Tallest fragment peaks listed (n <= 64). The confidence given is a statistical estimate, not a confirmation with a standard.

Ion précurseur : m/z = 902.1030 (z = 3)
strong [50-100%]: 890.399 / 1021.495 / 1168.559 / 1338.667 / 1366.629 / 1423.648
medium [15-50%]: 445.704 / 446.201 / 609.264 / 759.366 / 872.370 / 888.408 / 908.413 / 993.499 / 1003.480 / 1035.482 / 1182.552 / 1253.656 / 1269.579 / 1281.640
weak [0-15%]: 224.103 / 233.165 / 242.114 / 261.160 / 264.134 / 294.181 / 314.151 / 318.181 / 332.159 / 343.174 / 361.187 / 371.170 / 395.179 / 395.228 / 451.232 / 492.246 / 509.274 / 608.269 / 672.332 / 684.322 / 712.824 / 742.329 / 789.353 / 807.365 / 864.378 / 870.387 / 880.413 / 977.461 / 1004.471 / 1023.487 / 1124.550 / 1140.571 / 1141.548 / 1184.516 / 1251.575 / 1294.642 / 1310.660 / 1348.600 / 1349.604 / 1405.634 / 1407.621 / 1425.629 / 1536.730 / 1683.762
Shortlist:
- RSSDYPTTIFIGPSFFESYNTFK, probability 0.99
Mods: none
Chemical formula: C127H178N28O38
Explained intensity: 90%
Cleavages seen: 17 of 22
Annotated peaks: 224.103: internal-GPS-H2O; 233.165: internal-IF-CO; 242.114: internal-GPS; 261.160: internal-IF; 294.181: y2; 314.151: b3-NH3; 318.181: internal-FIG; 332.159: internal-PSF; 395.179: b7-H2O^2; 395.228: y3; 445.704: b8-H2O^2; 446.201: b4; 492.246: y4-NH3; 509.274: y4; 608.269: internal-PSFFE; 609.264: b5; 672.332: y5; 742.329: y6-NH3; 759.366: y6; 789.353: b7-H2O; 807.365: b7; 870.387: y7-H2O; 880.413: a8; 888.408: y7; 890.399: b8-H2O; 908.413: b8; 993.499: a9; 1003.480: b9-H2O; 1004.471: b9-NH3; 1021.495: b9; 1035.482: y8; 1140.571: a10; 1168.559: b10; 1182.552: y9; 1251.575: y10-H2O; 1253.656: a11; 1269.579: y10; 1281.640: b11; 1338.667: b12; 1348.600: y11-H2O; 1349.604: y11-NH3; 1366.629: y11; 1405.634: y12-H2O; 1423.648: y12; 1536.730: y13

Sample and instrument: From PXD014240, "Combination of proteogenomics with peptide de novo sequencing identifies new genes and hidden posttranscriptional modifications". Organism(s): Sordaria macrospora. The sample: strain: R19027 (wild type); genotype: wild type; genome: PRJNA391581; material: mycelium; time: 7 days; medium: BMM liquid medium; method: trypsin digestion, pH 8. Cleaved with trypsin.